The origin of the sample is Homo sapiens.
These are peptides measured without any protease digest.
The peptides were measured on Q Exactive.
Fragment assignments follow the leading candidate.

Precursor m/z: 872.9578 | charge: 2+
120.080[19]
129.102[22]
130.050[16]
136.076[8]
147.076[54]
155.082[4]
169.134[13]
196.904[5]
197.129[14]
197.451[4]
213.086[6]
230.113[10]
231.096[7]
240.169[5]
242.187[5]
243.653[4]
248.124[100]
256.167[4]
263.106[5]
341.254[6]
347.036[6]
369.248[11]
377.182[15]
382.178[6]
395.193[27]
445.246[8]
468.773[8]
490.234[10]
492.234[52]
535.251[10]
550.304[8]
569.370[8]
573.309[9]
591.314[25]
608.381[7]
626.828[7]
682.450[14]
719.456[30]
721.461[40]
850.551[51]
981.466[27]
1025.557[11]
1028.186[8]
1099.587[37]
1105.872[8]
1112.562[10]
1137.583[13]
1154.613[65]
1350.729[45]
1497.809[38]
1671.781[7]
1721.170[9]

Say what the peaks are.
147.076 [y1 +Q]; 248.124 [y2 +T]; 395.193 [y3 +F]; 591.314 [y5 +PV]; 242.187 [b2 +IK]; 341.254 [b3 +V]; 569.370 [b5 +LD]; 682.450 [b6 +I]; 1025.557 [b9 +NDN]; 1154.613 [b10 +E]; 1350.729 [b12 +PV]; 1497.809 [b13 +F]; 130.050 [y1-NH3]; 230.113 [y2-H2O]; 231.096 [y2-NH3]; 377.182 [y3-H2O]; 573.309 [y5-H2O]; 1137.583 [b10-NH3]; 169.134 [internal PV-CO]; 197.129 [internal PV]; 445.246 [internal PVFT]; 120.080 [imm(F)]

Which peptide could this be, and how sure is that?
IKVLDINDNEPVFTQ
Estimated confidence: near certain

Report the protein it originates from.
Desmoglein-2 (DSG2, Q14126), residues 147 to 161.